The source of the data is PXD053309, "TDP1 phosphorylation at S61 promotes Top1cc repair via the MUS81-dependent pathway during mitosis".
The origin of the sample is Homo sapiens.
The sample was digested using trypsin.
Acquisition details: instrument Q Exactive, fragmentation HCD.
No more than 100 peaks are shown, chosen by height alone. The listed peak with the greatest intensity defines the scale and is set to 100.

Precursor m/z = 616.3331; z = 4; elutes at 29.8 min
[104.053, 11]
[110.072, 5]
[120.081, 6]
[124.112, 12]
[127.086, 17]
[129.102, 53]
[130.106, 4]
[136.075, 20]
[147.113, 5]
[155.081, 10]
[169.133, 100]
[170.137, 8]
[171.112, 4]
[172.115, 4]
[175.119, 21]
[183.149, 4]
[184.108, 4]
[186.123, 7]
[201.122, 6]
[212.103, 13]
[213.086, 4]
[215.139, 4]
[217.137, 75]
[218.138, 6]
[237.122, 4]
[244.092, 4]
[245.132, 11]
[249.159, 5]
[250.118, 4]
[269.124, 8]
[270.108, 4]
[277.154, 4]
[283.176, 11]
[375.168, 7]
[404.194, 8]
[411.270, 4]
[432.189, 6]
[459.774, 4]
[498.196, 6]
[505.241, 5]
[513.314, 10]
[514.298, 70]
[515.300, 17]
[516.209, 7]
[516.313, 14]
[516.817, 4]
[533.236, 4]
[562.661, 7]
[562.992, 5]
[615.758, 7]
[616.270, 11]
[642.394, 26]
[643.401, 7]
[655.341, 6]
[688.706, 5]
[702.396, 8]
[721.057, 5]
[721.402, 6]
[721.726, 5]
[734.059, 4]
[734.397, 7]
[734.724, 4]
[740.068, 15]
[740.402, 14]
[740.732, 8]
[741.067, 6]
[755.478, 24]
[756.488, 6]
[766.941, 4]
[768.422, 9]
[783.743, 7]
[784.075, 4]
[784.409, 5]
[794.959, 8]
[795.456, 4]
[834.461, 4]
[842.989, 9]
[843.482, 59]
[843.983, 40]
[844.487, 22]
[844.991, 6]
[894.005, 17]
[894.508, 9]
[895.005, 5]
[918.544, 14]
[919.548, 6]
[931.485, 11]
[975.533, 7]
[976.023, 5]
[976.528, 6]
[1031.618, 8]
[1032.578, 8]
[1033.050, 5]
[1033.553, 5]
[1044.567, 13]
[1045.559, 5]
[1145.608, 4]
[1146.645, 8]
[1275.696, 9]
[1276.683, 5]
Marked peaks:
| m/z | ion |
|---|---|
| 104.053 | immonium M |
| 127.086 | GP-CO internal |
| 136.075 | immonium Y |
| 155.081 | GP internal |
| 175.119 | y1 |
| 184.108 | PN-CO internal |
| 186.123 | GK internal |
| 212.103 | PN internal |
| 217.137 | a2 |
| 218.138 | a2 isotope |
| 245.132 | b2 |
| 249.159 | LY-CO internal |
| 269.124 | GPN internal |
| 277.154 | LY internal |
| 283.176 | PGK internal |
| 375.168 | PNY internal |
| 411.270 | PGKK internal |
| 432.189 | GPNY internal |
| 459.774 | y7^2 |
| 514.298 | y4 |
| 515.300 | y4 isotope |
| 516.313 | y8^2 |
| 516.817 | y8^2 isotope |
| 562.661 | y14^3 |
| 562.992 | y14^3 isotope |
| 642.394 | y5 |
| 643.401 | y5 isotope |
| 655.341 | PGKKED internal |
| 688.706 | y17^3 |
| 702.396 | y11^2 |
| 721.057 | y18^3 |
| 740.068 | y19^3 |
| 740.402 | y19^3 isotope |
| 740.732 | y19^3 2nd isotope |
| 741.067 | y19^3 3rd isotope |
| 755.478 | y6 |
| 756.488 | y6 isotope |
| 783.743 | y20^3 |
| 784.075 | y20^3 isotope |
| 784.409 | y20^3 2nd isotope |
| 794.959 | y13^2 |
| 795.456 | y13^2 isotope |
| 843.482 | y14^2 |
| 843.983 | y14^2 isotope |
| 844.487 | y14^2 2nd isotope |
| 844.991 | y14^2 3rd isotope |
| 894.005 | y15^2 |
| 894.508 | y15^2 isotope |
| 895.005 | y15^2 2nd isotope |
| 918.544 | y7 |
| 919.548 | y7 isotope |
| 975.533 | y16^2 |
| 1031.618 | y8 |
| 1146.645 | y9 |
| 1275.696 | y10 |
ID: IMGPNYTPGKKEDLYLKPIQ[Deamidated]R, secure
Mods: deamidation on Q20
Molecular formula: C112H180N28O32S
Cleavages seen: 17 of 20
Source protein: Elongation factor 2 (EEF2, P13639)
Location: 429-449
Order not shown by the fragments: G9-K10, P18-Q20